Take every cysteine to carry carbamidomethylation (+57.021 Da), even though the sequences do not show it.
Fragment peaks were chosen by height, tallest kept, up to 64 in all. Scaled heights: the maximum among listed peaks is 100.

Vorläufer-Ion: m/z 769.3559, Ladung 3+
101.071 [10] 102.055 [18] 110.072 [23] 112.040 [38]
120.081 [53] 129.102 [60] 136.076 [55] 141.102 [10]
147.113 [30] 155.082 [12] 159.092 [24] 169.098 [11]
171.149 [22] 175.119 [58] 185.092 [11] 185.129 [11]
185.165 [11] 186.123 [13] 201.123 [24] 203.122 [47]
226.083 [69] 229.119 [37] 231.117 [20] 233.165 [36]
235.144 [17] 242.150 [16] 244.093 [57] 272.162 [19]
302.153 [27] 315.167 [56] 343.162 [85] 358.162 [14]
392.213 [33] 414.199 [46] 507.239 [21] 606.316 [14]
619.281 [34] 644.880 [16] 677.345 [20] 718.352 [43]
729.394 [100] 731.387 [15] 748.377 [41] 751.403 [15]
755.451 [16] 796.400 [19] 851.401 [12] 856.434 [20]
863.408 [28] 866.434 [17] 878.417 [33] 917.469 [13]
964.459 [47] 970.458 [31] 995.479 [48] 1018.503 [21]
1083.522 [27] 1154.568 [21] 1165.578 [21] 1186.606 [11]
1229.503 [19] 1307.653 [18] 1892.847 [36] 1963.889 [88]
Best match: [+42.0106]-SNVAFDSGHSANITDAAVDTSGK
Probability correct: 99%
Modifications: acetylation on the N-terminus
Theoretical neutral mass: 2305.0458 Da
Intensity explained: 45%
Backbone bonds with an ion: 12 of 22
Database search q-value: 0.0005
Organism: Trypanosoma brucei
Stretches of unproven order: S1-N2, F5-N12, T20-G22
Assignments:
101.071 [10][?] 102.055 [18][a1] 110.072 [23][immonium H] 112.040 [38][?]
120.081 [53][immonium F] 129.102 [60][y1-18] 136.076 [55][?] 141.102 [10][?]
147.113 [30][y1] 155.082 [12][?] 159.092 [24][?] 169.098 [11][?]
171.149 [22][?] 175.119 [58][?] 185.092 [11][?] 185.129 [11][?]
185.165 [11][?] 186.123 [13][y2-18] 201.123 [24][?] 203.122 [47][?]
226.083 [69][b2-18] 229.119 [37][?] 231.117 [20][?] 233.165 [36][?]
235.144 [17][?] 242.150 [16][internal AAV] 244.093 [57][b2] 272.162 [19][?]
302.153 [27][?] 315.167 [56][a3] 343.162 [85][b3] 358.162 [14][?]
392.213 [33][y4] 414.199 [46][b4] 507.239 [21][y5] 606.316 [14][y6]
619.281 [34][?] 644.880 [16][?] 677.345 [20][y7] 718.352 [43][?]
729.394 [100][?] 731.387 [15][?] 748.377 [41][y8] 751.403 [15][?]
755.451 [16][?] 796.400 [19][?] 851.401 [12][?] 856.434 [20][?]
863.408 [28][y9] 866.434 [17][?] 878.417 [33][?] 917.469 [13][?]
964.459 [47][y10] 970.458 [31][?] 995.479 [48][?] 1018.503 [21][?]
1083.522 [27][?] 1154.568 [21][?] 1165.578 [21][?] 1186.606 [11][?]
1229.503 [19][b12] 1307.653 [18][?] 1892.847 [36][y19] 1963.889 [88][y20]

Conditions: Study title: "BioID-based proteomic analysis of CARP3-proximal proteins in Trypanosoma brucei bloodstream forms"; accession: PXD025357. Taxon: Trypanosoma brucei. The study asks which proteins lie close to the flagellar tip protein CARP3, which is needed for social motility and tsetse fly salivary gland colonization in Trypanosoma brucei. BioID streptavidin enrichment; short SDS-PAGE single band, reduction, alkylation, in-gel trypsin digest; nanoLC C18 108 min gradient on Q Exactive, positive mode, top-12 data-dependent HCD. Sample details: material: cells; time: bloodstream form. The peptides result from digestion with trypsin. Note that the instrument was Q Exactive. The peak lists were processed by MaxQuant, which moves fragments of known charge to their 1+ m/z.